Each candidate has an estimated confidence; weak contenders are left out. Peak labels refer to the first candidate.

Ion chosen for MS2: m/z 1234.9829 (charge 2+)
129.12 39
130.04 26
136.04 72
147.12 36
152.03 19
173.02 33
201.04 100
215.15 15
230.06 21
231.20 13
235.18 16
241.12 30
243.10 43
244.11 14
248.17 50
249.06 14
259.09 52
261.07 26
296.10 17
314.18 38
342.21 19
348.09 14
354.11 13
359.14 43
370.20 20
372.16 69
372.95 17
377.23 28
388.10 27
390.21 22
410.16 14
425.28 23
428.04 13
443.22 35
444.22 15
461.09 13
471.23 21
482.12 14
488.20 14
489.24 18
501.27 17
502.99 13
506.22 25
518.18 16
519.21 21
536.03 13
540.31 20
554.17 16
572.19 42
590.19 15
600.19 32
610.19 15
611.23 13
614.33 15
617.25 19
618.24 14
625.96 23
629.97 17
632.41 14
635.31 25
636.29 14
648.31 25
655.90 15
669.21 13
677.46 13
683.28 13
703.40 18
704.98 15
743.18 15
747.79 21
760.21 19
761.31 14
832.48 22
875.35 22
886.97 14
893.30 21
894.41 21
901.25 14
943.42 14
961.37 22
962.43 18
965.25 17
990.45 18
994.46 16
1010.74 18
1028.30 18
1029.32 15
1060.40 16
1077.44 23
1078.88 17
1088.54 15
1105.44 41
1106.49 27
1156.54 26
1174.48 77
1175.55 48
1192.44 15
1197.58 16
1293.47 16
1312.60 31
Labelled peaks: 147.12 y1 +K | 248.17 y2 +T | 377.23 y3 +E | 506.22 y4 +E | 635.31 y5 +E | 893.30 y7 +EE | 201.04 b2 +AE | 314.18 b3 +L | 443.22 b4 +E | 572.19 b5 +E | 703.40 b6 +M | 832.48 b7 +E | 961.37 b8 +E | 1060.40 b9 +V | 1197.58 b10 +H | 129.12 y1-H2O | 488.20 y4-H2O | 489.24 y4-NH3 | 617.25 y5-H2O | 1077.44 y9-H3PO4 | 1174.48 y10-H3PO4 | 296.10 b3-H2O | 425.28 b4-H2O | 554.17 b5-H2O | 943.42 b8-H2O | 173.02 a2 | 1175.55 y10-H3PO4 M+1
Candidate: AELEEMEEVHPS[+79.9663]DEEEEETK
Posterior probability: 99%
Modifications: phosphorylation on S12
Monoisotopic mass: 2467.9462 Da
Share of listed intensity explained: 36%
Stretches of unproven order: A1-E2, P11-D13

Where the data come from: The specimen is from Mus musculus. The measurements were made on Orbitrap Fusion Lumos. Fragment tolerance: 0.5 m/z.